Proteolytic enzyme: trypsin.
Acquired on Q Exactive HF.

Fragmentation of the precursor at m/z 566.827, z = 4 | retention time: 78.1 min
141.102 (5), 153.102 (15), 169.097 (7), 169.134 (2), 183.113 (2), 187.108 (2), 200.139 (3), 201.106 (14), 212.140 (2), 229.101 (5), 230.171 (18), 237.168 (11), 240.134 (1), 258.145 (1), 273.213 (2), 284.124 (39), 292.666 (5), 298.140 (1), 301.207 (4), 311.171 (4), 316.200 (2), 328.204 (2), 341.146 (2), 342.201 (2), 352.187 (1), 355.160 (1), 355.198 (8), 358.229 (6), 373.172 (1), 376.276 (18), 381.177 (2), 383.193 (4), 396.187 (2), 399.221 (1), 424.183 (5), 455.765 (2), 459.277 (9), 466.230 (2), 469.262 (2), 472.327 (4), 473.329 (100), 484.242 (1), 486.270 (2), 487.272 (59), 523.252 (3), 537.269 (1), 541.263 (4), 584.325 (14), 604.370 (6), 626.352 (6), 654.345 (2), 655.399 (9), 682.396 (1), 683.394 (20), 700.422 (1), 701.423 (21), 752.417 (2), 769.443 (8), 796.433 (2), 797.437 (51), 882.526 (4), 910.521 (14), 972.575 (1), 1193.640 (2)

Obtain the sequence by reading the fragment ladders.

A neutral mass of 2263.279 Da follows from the precursor at m/z 566.827 with charge 4+.

y ladder (C-terminus first), start = water + proton (19.018):
y1 376.276: +357.258 = K(+229.16)
y2 473.329: +97.053 = P
y3 604.370: +131.041 = M
y4 701.423: +97.053 = P
y? 972.575: +271.152 = a gap of unknown composition
MH+ exceeds the last y ion by 1291.71, corresponding to a gap of unknown composition

b ions: N-terminus first, starting mass one proton (1.007):
b1 301.207: +300.200 = A with the terminal +229.16
b2 358.229: +57.022 = G
b3 487.272: +129.043 = E
b4 584.325: +97.053 = P
b5 683.394: +99.069 = V
b6 797.437: +114.043 = N
b7 910.521: +113.084 = L/I
b? 1193.640: +283.119 = a gap that may be P + W (this step gives no order)

Joining the ladders at b 1193.640 and y 972.575: 99.08 = V

Together the steps give (tmt)-AGEPVNL[283.119]V[271.152]PMPK(tmt), with each open stretch written as its mass. Leu and Ile weigh the same, so both are written L.

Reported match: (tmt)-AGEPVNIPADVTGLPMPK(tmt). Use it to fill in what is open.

Gap 283.119 -> PAD (283.117)
Gap 271.152 -> TGL (271.153)
Whole peptide: calculated 2263.265 Da, measured 2263.279.

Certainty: very strong, 99%
Assigned peaks: int(PA-CO) (141.102); int(PA) (169.097); int(PM-CO) (201.106); int(PM) (229.101); whole tag (230.171); y2^2 (237.168); int(VTG-H2O) (240.134); int(VTG) (258.145); a1 (273.213); int(GEP) (284.124); b1 (301.207); int(PVN) (311.171); b2 (358.229); int(DVTG) (373.172); y1 (376.276); int(GEPV) (383.193); a3 (459.277); b3-H2O (469.262); y2 (473.329); int(PADVT) (484.242); b3 (487.272); int(PADVTG) (541.263); b4 (584.325); y3 (604.370); a5 (655.399); b5 (683.394); y4 (701.423); a6 (769.443); b6 (797.437); a7 (882.526); b7 (910.521); y7 (972.575); b10 (1193.640)